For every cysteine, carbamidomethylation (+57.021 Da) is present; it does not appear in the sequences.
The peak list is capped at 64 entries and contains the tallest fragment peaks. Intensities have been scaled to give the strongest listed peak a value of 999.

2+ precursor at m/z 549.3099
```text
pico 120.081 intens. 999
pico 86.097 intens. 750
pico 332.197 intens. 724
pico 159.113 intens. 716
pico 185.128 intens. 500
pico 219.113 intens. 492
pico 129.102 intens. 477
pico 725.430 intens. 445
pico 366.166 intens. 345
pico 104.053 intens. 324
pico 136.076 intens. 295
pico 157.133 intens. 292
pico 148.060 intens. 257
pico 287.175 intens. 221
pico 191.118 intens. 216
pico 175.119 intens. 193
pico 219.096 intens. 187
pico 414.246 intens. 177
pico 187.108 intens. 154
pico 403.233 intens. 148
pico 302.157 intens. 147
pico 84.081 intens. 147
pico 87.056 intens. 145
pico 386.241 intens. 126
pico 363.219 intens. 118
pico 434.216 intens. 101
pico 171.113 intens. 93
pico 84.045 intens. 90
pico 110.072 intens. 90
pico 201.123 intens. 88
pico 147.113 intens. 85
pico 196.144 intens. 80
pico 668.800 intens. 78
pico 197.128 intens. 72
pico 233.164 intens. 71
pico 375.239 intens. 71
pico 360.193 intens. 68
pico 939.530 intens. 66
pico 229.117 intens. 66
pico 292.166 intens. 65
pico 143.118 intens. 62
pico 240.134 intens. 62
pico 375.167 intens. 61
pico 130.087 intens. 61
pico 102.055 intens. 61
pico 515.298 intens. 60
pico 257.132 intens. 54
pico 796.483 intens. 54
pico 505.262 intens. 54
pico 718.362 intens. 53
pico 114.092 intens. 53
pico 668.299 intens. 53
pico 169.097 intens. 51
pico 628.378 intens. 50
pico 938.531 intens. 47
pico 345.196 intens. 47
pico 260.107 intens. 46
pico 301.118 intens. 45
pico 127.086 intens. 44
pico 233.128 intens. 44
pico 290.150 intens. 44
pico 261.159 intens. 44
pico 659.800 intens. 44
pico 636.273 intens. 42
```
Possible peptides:
  LGMAPTIPAAR [very high, 99%]
Elemental formula: C48H84N14O13S
Theoretical neutral mass: 1096.6063 Da
Precursor mass error: -1.0 ppm
Matched intensity: 22%
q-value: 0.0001
Measured neutral mass: 1096.605 Da
Order taken from the database: L1-G2, T6-I7, P8-A10
Peak labels: 86.10: imm(L/I), 104.05: imm(M), 143.12: a2, 171.11: b2, 175.12: y1, 240.13: PAA internal, 260.11: GMA internal, 302.16: b3, 363.22: y7^2+, 414.25: y4, 628.38: y6, 725.43: y7

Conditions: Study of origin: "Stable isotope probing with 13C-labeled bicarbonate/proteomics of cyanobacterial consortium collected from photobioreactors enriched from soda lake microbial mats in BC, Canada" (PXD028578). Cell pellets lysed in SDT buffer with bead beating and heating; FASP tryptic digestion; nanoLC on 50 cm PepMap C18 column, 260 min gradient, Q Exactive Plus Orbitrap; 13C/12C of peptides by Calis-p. Experimental condition: organism: cyanobacterial consortium (Candidatus Phormidium alkaliphilum with heterotrophic bacteria); material: cell pellet; treatment: 13C-bicarbonate (2% 13C); setting: stirred photobioreactor, 16:8 h light:dark. The digest was prepared with trypsin. Fragmented by HCD.